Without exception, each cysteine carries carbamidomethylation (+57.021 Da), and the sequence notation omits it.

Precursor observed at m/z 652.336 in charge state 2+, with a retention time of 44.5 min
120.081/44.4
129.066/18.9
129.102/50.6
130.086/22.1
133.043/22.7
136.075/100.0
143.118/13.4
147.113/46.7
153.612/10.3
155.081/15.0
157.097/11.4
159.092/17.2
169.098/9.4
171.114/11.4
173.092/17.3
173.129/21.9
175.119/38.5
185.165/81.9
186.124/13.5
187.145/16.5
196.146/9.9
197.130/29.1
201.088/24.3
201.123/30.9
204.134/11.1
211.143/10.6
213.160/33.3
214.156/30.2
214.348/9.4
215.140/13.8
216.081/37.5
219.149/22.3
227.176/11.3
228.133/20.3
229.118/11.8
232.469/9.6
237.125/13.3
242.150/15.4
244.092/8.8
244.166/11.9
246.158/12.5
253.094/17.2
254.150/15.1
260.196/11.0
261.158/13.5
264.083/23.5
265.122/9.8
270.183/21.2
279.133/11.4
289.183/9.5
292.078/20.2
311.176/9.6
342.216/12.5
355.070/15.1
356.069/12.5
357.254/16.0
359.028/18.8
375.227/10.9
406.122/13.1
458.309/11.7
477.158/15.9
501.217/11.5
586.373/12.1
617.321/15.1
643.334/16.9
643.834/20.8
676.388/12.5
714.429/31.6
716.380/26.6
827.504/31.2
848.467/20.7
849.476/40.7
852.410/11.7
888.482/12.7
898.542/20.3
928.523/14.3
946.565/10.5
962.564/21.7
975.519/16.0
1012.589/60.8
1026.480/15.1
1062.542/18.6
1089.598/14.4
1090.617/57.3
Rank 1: CMNALQQVLAR - secure
Modifications: only the fixed ones | Intensity explained: 21% | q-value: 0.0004 | Measured neutral mass: 1302.657 Da
Peak assignments: 1012.589 (y9); 175.119 (y1); 714.429 (y6); 827.504 (y7); 264.083 (a2); 133.043 (a1); 643.834 (p-H2O^2+ isotope); 898.542 (y8); 292.078 (b2); 643.334 (p-H2O^2+); 477.158 (b4); 406.122 (b3); 342.216 (y3-NH3); 246.158 (y2); 586.373 (y5); 458.309 (y4)

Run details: Recorded for this sample: organism: Turritopsis sp; material: early stolon; treatment: mechanical injury. Protease used: trypsin. Instrument used: LTQ Orbitrap. Fragmentation used: HCD.